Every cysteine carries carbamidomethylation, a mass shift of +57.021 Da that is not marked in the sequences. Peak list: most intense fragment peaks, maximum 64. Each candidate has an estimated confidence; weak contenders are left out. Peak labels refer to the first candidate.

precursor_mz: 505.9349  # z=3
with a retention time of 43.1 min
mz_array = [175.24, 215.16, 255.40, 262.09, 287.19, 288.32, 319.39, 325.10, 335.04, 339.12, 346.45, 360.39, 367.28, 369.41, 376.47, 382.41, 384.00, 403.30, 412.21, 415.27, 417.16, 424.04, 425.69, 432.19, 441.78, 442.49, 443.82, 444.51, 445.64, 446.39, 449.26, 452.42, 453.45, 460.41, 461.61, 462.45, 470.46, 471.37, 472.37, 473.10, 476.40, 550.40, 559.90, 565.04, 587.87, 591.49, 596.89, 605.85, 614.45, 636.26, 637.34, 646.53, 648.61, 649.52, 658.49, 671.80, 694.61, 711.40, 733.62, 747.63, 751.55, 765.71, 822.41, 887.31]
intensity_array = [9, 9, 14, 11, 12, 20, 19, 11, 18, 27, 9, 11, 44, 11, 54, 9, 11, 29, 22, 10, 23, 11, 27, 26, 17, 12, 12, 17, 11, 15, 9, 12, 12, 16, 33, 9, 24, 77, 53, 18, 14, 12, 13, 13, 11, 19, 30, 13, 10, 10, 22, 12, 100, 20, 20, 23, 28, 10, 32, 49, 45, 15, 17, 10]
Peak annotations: 175.24 = y1; 288.32 = y2; 403.30 = y3; 550.40 = y4; 751.55 = y7; 376.47 = y7^2; 591.49 = b5-H2O; 215.16 = a2; 425.69 = y8^2 or y12^3; 637.34 = y5 or y12^2
Interpretation: EIRPLGVGGSM[+15.9949]DIR (prob. 0.99)
Modifications: oxidation on M11
Chemical formula: C63H110N20O21S
Calculated mass: 1514.7875 Da
Intensity explained: 18%
Cleavages seen: 5 of 13
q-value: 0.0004
Protein: Protein Gawky (gw, Q8SY33)
Protein positions: 179-192
Neutral mass: 1514.783 Da
Stretches of unproven order: E1-V7, G8-S10

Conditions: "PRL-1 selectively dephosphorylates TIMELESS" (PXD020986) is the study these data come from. Species of origin: Drosophila melanogaster. Sample details: strain: S2; material: cells, immunoprecipitated gel band. Digestion: trypsin. Instrument: LTQ Orbitrap Elite, CID. Expect fragment mass errors of up to 0.5 m/z.